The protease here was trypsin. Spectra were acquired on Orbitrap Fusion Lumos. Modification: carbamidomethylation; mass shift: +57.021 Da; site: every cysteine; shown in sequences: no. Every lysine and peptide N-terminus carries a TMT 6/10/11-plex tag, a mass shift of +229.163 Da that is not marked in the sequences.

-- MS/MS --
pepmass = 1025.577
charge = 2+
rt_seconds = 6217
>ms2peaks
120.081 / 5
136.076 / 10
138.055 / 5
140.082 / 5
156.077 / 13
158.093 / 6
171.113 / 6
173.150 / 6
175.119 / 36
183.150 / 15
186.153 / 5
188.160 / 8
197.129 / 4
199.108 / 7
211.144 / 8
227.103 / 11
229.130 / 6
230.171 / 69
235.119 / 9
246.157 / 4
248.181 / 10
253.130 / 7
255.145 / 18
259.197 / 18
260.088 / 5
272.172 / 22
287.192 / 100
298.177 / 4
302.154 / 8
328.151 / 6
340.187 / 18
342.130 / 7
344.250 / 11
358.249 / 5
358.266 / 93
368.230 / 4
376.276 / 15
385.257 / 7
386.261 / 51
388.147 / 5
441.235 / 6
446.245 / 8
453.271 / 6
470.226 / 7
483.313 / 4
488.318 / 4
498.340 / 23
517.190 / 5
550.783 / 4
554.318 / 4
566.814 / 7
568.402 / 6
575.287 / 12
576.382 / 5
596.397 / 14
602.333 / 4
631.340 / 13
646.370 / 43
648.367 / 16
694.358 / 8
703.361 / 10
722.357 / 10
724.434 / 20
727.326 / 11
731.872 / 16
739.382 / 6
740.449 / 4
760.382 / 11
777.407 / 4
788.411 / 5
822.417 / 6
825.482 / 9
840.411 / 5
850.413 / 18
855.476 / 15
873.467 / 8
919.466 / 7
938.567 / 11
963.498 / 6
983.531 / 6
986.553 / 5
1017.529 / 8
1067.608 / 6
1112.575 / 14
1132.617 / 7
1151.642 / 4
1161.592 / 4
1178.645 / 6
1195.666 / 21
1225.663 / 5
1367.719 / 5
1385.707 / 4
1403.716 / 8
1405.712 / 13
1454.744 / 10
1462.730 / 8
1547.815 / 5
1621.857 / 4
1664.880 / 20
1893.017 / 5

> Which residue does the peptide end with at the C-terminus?
Arginine, R.

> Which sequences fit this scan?
GVPLSGDQEITPELLPR, very strong

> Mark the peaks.
- 175.119: y1 +R
- 272.172: y2 +P
- 385.257: y3 +L
- 498.340: y4 +L
- 724.434: y6 +PE
- 825.482: y7 +T
- 938.567: y8 +I
- 1067.608: y9 +E
- 1195.666: y10 +Q
- 1367.719: y12 +GD
- 1454.744: y13 +S
- 1664.880: y15 +PL
- 287.192: b1 +G
- 386.261: b2 +V
- 483.313: b3 +P
- 596.397: b4 +L
- 740.449: b6 +SG
- 855.476: b7 +D
- 983.531: b8 +Q
- 1112.575: b9 +E
- 1225.663: b10 +I
- 158.093: y1-NH3
- 255.145: y2-NH3
- 368.230: y3-NH3
- 1178.645: y10-NH3
- 873.467: y16-H2O^2
- 259.197: a1
- 358.266: a2
- 568.402: a4
- 171.113: int(TP-CO)
- 183.150: int(PL-CO)
- 197.129: int(VP)
- 199.108: int(TP)
- 211.144: int(PL)
- 227.103: int(PE)
- 260.088: int(SGD)
- 298.177: int(PLS)
- 328.151: int(TPE)
- 340.187: int(PEL)
- 388.147: int(SGDQ)
- 441.235: int(EITP)
- 453.271: int(PELL)
- 470.226: int(PLSGD)
- 230.171: tag ion
Apparently also in the isolation window: RFDEILEASDGIMVAR, charge 2, m/z 1026.05; its peaks: y2 246.157, y6 646.370, b3 648.367, b4 777.407, y9 919.466, b7 1132.617, y11 1161.592, y13 1403.716, b10 1405.712, b11 1462.730